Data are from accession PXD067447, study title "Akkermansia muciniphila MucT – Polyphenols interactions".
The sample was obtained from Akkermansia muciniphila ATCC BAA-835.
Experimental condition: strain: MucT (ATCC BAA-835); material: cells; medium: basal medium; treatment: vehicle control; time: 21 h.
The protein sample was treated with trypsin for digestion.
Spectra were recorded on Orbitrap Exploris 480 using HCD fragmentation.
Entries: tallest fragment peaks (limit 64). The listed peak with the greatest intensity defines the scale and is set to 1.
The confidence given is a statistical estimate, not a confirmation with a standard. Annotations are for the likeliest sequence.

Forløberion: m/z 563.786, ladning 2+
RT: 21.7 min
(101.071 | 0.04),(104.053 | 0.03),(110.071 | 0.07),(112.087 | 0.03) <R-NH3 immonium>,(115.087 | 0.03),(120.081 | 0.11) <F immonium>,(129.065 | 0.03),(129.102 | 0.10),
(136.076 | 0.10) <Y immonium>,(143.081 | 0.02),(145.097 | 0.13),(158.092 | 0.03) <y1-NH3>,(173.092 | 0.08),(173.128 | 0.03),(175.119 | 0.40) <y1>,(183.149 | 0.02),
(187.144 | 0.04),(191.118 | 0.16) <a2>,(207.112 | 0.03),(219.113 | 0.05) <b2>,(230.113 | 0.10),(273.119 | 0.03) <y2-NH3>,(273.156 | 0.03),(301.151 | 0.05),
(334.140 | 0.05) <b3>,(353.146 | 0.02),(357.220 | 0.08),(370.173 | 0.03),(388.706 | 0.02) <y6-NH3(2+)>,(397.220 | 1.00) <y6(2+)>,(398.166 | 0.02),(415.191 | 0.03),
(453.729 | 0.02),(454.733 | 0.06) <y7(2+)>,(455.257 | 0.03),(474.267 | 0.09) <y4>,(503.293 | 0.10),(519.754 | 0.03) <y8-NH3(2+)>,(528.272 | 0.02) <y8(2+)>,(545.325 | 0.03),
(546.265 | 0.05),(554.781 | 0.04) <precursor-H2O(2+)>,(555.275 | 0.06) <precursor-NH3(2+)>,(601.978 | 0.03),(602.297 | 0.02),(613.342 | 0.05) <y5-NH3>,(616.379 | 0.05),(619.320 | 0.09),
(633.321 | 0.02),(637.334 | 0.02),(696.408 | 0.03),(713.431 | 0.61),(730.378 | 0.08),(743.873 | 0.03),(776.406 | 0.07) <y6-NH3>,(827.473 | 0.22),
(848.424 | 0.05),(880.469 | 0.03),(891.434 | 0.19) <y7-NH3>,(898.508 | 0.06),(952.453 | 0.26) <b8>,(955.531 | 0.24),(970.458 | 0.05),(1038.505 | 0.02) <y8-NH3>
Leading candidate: AFDYRAIDR
Chance of being right: 0.99
Other possibilities: none found
Mods: none
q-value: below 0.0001
Source protein: Small ribosomal subunit protein uS10 (rpsJ, B2UMU1)